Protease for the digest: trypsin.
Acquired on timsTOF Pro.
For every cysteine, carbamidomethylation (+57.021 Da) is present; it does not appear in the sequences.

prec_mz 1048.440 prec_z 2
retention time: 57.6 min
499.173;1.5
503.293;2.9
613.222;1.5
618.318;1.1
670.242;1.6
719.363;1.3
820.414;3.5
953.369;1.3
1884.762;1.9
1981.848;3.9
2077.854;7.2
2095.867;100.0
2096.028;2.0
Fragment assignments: y4 at 503.293 | y5 +D at 618.318 | y6 +T at 719.363 | y7 +T at 820.414 | y17 at 1884.762 | y18 +P at 1981.848 | b5 at 499.173 | b7 +GG at 613.222 | b8 +G at 670.242 | b10 +PW at 953.369 | prec at 2095.867
First choice: NPDGDGGGPWCYTTDINTR
Confidence: confident, 99%
Other candidates: -
Chemical formula: C87H126N26O33S
Intensity explained: 93%
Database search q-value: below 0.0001
Source protein: Plasminogen (plg, A0A8C9ZS97)
Protein positions: 154-172
Residues the ladder does not order: D3-D5, P9-W10, C11-Y12, I16-R19